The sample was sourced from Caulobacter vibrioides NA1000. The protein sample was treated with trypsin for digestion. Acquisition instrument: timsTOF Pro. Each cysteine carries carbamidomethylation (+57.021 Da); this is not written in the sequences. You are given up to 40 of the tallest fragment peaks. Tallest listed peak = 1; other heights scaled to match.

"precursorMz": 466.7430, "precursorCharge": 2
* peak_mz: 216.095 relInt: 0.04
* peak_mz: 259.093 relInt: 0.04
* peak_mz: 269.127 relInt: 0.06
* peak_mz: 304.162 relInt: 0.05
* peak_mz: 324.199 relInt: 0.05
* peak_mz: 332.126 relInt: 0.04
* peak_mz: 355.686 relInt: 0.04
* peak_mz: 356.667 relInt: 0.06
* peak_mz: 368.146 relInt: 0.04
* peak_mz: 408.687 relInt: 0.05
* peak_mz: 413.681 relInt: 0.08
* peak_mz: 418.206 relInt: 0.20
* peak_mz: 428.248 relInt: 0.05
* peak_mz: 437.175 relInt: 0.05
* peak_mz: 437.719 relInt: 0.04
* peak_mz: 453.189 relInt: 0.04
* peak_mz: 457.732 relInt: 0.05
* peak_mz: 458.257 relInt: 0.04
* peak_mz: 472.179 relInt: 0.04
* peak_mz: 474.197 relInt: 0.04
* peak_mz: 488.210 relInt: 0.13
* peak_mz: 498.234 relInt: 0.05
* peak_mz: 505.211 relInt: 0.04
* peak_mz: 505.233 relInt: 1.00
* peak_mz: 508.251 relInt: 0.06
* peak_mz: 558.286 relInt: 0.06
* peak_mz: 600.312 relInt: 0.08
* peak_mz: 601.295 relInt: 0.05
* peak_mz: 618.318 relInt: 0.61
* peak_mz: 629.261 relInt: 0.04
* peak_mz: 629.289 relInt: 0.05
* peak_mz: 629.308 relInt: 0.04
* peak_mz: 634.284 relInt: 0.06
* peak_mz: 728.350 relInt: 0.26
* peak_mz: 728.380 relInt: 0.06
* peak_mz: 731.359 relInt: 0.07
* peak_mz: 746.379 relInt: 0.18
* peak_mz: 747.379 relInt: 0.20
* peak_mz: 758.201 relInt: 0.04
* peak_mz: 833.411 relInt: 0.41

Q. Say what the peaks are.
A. internal SQ = 216.10; y2 = 304.16; y3 = 418.21; b4 = 428.25; parent-H2O 2+ = 457.73; y4-NH3 = 488.21; y4 = 505.23; y5-H2O = 600.31; y5-NH3 = 601.30; y5 = 618.32; y6-H2O = 728.38; y6 = 746.38; y7 = 833.41

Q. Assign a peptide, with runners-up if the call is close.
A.
1. VSQISNER: firm

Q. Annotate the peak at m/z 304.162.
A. The signal at m/z 304.162 corresponds to y2, namely the last 2 residues (ER), charge 1+.

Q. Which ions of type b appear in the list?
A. b4.